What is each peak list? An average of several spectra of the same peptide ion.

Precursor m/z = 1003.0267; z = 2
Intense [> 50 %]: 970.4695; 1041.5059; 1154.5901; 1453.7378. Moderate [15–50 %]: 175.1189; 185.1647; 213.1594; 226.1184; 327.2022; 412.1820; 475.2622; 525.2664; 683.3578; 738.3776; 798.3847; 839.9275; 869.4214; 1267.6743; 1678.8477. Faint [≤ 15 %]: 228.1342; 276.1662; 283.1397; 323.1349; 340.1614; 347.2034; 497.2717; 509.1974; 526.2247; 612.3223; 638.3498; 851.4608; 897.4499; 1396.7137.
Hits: {"VINPQGEIIATADAHQATR": "almost certain"}
Molecular formula: C85H141N27O29 | Share of listed intensity explained: 95% | Bonds covered: 16 of 18 | Source protein: Omega-amidase YafV (yafV, Q47679) | Location: 209-227 | Species: Escherichia coli | Stretches of unproven order: V1-I2, P4-Q5
Peak identities:
- 175.1189: y1
- 276.1662: y2
- 347.2034: y3
- 475.2622: y4
- 612.3223: y5
- 683.3578: y6
- 798.3847: y7
- 869.4214: y8
- 970.4695: y9
- 1041.5059: y10
- 1154.5901: y11
- 1267.6743: y12
- 1396.7137: y13
- 1453.7378: y14
- 1678.8477: y16
- 839.9275: y16^2
- 213.1594: b2
- 327.2022: b3
- 738.3776: b7
- 851.4608: b8
- 185.1647: a2
- 226.1184: internal PQ
- 228.1342: internal IN
- 283.1397: internal PQG
- 340.1614: internal NPQ
- 412.1820: internal PQGE
- 525.2664: internal PQGEI
- 638.3498: internal PQGEII

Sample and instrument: The sample analysed here came from Escherichia coli. Fragmented by HCD.